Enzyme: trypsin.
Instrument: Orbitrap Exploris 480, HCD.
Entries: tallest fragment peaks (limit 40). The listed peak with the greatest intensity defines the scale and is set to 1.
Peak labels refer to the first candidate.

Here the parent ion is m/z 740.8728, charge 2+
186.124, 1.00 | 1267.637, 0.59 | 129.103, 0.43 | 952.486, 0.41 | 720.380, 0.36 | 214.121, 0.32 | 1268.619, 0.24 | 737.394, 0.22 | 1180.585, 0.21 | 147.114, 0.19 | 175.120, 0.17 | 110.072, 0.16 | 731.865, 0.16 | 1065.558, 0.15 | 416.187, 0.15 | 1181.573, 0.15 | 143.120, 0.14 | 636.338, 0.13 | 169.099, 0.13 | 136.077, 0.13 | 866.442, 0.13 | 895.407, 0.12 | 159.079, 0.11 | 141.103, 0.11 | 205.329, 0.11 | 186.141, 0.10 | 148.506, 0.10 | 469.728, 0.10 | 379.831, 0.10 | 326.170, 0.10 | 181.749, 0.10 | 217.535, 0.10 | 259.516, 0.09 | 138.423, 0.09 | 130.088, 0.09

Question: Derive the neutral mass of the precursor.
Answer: The expression (m/z − 1.00728) × 2 evaluates to 1479.731 Da.

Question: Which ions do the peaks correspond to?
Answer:
y1-H2O	129.103
y1-NH3	130.088
y1	147.114
int SA	159.079
a2	186.124
b2	214.121
b4	416.187
y6	636.338
precursor-H2O²⁺	731.865
y7	737.394
y9	952.486
y10	1065.558
y11	1180.585
y12	1267.637

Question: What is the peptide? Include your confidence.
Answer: NVSDLSQTSAMLSK (very strong, 99%)

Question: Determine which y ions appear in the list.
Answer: y1, y6, y7, y9, y10, y11 and y12.

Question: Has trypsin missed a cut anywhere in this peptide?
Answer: None present.

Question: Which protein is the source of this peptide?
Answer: Uncharacterized protein (DEACI_0373, A0A8S0W4K9), residues 66 to 79.